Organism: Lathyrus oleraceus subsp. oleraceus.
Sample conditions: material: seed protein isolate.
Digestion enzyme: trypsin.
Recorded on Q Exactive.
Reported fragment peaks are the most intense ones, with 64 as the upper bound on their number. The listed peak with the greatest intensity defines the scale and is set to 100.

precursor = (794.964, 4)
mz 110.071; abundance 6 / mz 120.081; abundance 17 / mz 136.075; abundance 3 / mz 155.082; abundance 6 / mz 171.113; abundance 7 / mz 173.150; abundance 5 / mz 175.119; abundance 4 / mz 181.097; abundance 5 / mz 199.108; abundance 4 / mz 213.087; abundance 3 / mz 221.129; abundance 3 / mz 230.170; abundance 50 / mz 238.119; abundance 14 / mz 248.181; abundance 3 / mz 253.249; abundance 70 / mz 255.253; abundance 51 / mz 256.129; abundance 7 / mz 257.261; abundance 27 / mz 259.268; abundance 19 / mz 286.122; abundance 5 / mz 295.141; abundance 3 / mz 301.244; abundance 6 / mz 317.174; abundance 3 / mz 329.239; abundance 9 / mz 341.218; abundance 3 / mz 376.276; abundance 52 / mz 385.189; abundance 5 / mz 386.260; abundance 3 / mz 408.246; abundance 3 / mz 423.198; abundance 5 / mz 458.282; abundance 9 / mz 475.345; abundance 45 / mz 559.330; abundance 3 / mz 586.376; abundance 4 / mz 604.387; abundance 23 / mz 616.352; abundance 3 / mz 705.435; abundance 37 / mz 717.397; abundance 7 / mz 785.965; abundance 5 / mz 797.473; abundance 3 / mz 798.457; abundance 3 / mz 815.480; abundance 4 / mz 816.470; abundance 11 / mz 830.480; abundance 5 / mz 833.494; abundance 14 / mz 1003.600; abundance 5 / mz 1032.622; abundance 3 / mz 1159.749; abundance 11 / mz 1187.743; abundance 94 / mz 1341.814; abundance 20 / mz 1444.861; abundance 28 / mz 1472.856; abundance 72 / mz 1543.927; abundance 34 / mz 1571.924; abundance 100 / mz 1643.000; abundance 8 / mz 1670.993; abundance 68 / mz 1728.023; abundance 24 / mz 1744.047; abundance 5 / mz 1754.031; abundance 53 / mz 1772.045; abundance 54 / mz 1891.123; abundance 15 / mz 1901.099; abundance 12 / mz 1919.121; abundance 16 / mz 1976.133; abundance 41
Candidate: [TMT6plex]-VETGTIK[TMT6plex]PGMVVTFGPTGLQTEVK[TMT6plex]
Assignment confidence: very high
Chemical formula: C135[13C]12H245N30[15N]3O41S | Calculated monoisotopic mass: 3175.8135 Da | Explained intensity: 80% | Bonds covered: 20 of 23 | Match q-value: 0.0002 | Measured neutral mass: 3175.827 Da | Order taken from the database: P8-G9, P16-T17, G18-L19
Ion assignments:
mz,ion
120.081,immonium F
155.082,int PG
171.113,int GL
181.097,int PT-18
199.108,int PT
230.170,tag ion
238.119,int GPT-18
256.129,int GPT
286.122,int PGM
301.244,a1
329.239,b1
376.276,y1
385.189,int PGMV
408.246,y5-18^2+
458.282,b2
475.345,y2
559.330,b3
586.376,y3-18
604.387,y3
616.352,b4
705.435,y4
717.397,b5
815.480,y5-18
816.470,y5-17
830.480,b6
833.494,y5
1003.600,y7
1159.749,a7
1187.743,b7
1341.814,b9
1444.861,a10
1472.856,b10
1543.927,a11
1571.924,b11
1643.000,a12
1670.993,b12
1744.047,a13
1754.031,b13-18
1772.045,b13
1891.123,a14
1901.099,b14-18
1919.121,b14
1976.133,b15